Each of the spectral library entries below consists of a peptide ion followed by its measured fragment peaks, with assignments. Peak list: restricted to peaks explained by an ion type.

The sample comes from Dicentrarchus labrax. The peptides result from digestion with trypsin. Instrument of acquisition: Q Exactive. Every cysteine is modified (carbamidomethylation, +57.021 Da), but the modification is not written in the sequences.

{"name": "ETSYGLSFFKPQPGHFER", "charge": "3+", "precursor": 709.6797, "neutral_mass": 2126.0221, "ms2": [[175.119, 23, "y1+"], [203.102, 12, "a2+"], [213.087, 18, "b2-H2O+"], [226.119, 14, "y3++"], [231.097, 7, "b2+"], [300.118, 9, "b3-H2O+"], [520.203, 10, "b5-H2O+"], [548.287, 9, "y9++"], [738.872, 13, "y12++"], [742.363, 37, "y6+"], [823.924, 12, "y14++"], [905.458, 14, "y15++"], [948.976, 9, "y16++"], [967.473, 100, "y8+"], [1095.569, 16, "y9+"]]}
Estimated confidence: confident

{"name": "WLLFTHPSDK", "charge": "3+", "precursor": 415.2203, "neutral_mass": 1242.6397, "ms2": [[86.097, 100, "imm L/I"], [110.072, 50, "imm H"], [120.081, 38, "imm F"], [129.102, 13, "y1-H2O+"], [130.086, 15, "y1-NH3+"], [147.113, 16, "y1+"], [159.092, 69, "imm W"], [199.180, 29, "int LL-CO"], [211.119, 3, "int TH-CO"], [221.128, 4, "int FT-CO"], [223.616, 5, "y4++"], [227.175, 10, "int LL"], [233.165, 19, "int LF-CO"], [235.119, 7, "int HP"], [239.114, 9, "int TH"], [249.123, 3, "int FT"], [261.159, 5, "int LF"], [262.139, 12, "y2+"], [272.175, 27, "a2+"], [292.145, 5, "y5++"], [300.119, 9, "int PSD"], [300.171, 6, "b2+"], [349.171, 13, "y3+"], [368.171, 5, "int FTH-H2O"], [386.182, 9, "int FTH"], [428.213, 13, "y4-H2O+"], [437.177, 4, "int HPSD"], [446.224, 77, "y4+"], [472.745, 5, "y8++"], [499.265, 3, "int LFTH"], [565.273, 8, "y5-H2O+"], [583.283, 9, "y5+"], [684.330, 19, "y6+"], [813.390, 3, "y7-H2O+"], [831.398, 23, "y7+"]]}
Estimated confidence: confident

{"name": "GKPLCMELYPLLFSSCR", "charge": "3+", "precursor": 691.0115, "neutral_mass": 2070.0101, "ms2": [[158.093, 4, "y1-NH3+"], [175.119, 20, "y1+"], [183.150, 51, "int PL-CO"], [186.124, 17, "b2+"], [211.144, 39, "int PL"], [215.139, 6, "int EL-CO"], [235.107, 4, "int FS"], [243.134, 6, "int EL"], [283.177, 5, "b3+"], [318.124, 5, "y2-NH3+"], [324.228, 10, "int PLL"], [371.175, 17, "int PLC"], [405.156, 4, "y3-NH3+"], [421.121, 7, "int CME"], [422.182, 14, "y3+"], [490.256, 5, "y8++"], [491.204, 5, "y4-H2O+"], [502.216, 5, "int PLCM"], [509.214, 35, "y4+"], [534.206, 4, "int LCME"], [631.257, 16, "int PLCME"], [656.282, 100, "y5+"], [744.342, 20, "int PLCMEL"], [769.366, 67, "y6+"], [816.373, 6, "b7+"], [882.450, 25, "y7+"], [929.454, 10, "b8+"], [979.504, 48, "y8+"], [1092.517, 22, "b9+"]]}
Estimated confidence: confident

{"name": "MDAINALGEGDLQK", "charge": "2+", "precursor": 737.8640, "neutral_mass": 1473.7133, "ms2": [[104.053, 20, "imm M"], [129.103, 18, "y1-H2O+"], [130.087, 14, "y1-NH3+"], [147.113, 20, "y1+"], [157.134, 15, "int AI-CO"], [185.129, 6, "int AI"], [186.087, 9, "int NA"], [187.071, 7, "int DA"], [219.080, 10, "a2+"], [228.134, 7, "int IN"], [242.150, 6, "int LQ"], [247.075, 78, "b2+"], [257.161, 7, "y2-H2O+"], [258.145, 12, "y2-NH3+"], [275.171, 12, "y2+"], [299.172, 19, "int AIN"], [300.155, 8, "int DAI"], [318.112, 100, "b3+"], [359.119, 6, "int GEGD"], [370.208, 6, "int AINA"], [388.255, 17, "y3+"], [528.212, 9, "b5-NH3+"], [560.304, 22, "y5+"], [599.249, 5, "b6-NH3+"], [616.277, 9, "b6+"], [689.345, 10, "y6+"], [746.368, 78, "y7+"], [859.452, 54, "y8+"], [930.490, 25, "y9+"], [1027.509, 6, "y10-NH3+"], [1044.531, 47, "y10+"], [1157.620, 9, "y11+"]]}
Estimated confidence: confident